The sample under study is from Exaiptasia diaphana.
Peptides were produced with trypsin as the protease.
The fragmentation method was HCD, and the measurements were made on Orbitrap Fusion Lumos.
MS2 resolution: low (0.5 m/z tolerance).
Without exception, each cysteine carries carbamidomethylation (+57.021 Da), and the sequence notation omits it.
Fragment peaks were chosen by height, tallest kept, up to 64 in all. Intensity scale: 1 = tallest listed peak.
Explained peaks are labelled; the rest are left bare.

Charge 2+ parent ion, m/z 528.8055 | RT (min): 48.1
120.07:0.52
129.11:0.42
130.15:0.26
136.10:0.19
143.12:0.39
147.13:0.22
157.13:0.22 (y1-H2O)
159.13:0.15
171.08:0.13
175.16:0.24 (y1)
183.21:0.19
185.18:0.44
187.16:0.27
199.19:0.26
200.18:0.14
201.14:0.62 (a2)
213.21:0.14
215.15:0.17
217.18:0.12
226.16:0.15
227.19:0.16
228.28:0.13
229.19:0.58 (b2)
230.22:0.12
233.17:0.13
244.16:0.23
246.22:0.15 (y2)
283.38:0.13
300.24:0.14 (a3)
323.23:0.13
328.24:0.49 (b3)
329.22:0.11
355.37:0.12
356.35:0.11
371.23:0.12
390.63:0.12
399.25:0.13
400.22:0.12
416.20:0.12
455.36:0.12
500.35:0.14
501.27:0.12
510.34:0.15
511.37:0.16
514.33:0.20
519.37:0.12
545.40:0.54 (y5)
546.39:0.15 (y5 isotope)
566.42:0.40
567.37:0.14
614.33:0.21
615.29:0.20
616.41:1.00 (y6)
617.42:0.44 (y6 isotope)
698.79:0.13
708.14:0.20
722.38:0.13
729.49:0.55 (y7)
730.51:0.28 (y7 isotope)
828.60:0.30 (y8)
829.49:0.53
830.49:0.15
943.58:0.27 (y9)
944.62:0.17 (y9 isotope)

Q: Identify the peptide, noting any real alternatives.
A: {"IDVIAGLEAR": "99%"}

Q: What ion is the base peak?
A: m/z 616.41 represents y6, namely the last 6 residues (AGLEAR), charge 1+.